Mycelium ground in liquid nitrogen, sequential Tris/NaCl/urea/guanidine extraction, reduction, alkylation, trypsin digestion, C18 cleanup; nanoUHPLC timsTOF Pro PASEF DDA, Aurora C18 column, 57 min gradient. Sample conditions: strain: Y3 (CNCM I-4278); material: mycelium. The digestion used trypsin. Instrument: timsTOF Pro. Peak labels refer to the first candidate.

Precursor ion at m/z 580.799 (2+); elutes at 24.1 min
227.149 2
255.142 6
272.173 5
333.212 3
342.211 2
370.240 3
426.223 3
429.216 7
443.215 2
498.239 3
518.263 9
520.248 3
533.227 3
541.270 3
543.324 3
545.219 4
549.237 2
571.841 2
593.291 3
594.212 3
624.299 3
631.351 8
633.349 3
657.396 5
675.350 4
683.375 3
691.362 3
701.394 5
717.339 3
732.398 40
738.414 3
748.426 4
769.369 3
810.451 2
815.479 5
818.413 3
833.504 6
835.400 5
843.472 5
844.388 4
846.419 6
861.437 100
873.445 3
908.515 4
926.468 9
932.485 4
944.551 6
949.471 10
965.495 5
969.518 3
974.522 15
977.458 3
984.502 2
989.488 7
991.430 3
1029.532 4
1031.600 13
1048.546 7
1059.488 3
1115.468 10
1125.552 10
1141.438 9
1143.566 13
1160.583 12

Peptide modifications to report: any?
Modifications to report: none.

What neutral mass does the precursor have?
Evaluating 2 × (m/z − 1.00728) gives 1159.583 Da.

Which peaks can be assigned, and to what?
a2 at 272.173 | b3 at 429.216 | y4 at 518.263 | y5 at 631.351 | y6 at 732.398 | y7 at 861.437 | y8 at 974.522

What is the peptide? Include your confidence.
WLETLNTQR (98%)

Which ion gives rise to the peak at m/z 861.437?
For m/z 861.437, the assignment is y7: the last 7 residues (ETLNTQR), charge 1+.

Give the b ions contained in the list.
b3.

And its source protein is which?
Bromodomain and PHD finger-containing protein (PDIGIT_LOCUS9092, A0A9W4XLH5), residues 332 to 340.